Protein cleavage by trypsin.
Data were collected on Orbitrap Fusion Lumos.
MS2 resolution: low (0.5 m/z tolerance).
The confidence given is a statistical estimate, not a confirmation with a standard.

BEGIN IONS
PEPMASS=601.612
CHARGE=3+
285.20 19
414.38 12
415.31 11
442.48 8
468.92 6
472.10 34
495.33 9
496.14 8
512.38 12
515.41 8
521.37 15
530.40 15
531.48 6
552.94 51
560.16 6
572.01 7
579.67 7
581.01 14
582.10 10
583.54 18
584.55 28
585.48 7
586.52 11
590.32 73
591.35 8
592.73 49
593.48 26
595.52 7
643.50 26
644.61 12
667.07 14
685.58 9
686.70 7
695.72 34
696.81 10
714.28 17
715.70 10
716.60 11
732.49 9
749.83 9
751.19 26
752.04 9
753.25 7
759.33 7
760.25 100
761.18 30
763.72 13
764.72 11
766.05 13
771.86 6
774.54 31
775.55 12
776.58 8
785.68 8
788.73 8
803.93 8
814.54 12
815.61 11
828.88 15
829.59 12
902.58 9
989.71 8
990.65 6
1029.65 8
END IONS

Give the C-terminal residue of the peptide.
K = lysine.

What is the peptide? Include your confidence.
FHEGLTESQMIDHMK (confident, 99%)

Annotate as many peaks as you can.
| m/z | ion |
|---|---|
| 285.20 | b2 |
| 414.38 | b3 |
| 442.48 | b8-H2O^2 |
| 495.33 | y8^2 |
| 512.38 | y4-H2O |
| 515.41 | b9^2 |
| 530.40 | y4 |
| 531.48 | y4+i |
| 552.94 | y14^3 |
| 560.16 | y9^2 |
| 572.01 | b10-H2O^2 |
| 581.01 | b10^2 |
| 584.55 | b5 |
| 585.48 | b5+i |
| 643.50 | y5 |
| 644.61 | y5+i |
| 667.07 | y11^2 |
| 685.58 | b6 |
| 695.72 | y12^2 |
| 751.19 | y13-H2O^2 |
| 760.25 | y13^2 |
| 763.72 | b13^2 |
| 774.54 | y6 |
| 775.55 | y6+i |
| 814.54 | b7 |
| 902.58 | y7 |
| 989.71 | y8 |
| 990.65 | y8+i |
| 1029.65 | b9 |

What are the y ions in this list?
y4, y5, y6, y7, y8, y9, y11, y12, y13 and y14.

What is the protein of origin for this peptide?
Glycine cleavage system P protein (SELMODRAFT_153563, D8S913), residues 33 to 47 (shared; other genes: 1).

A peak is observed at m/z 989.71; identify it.
m/z 989.71, ion y8, the last 8 residues (SQMIDHMK), charge 1+.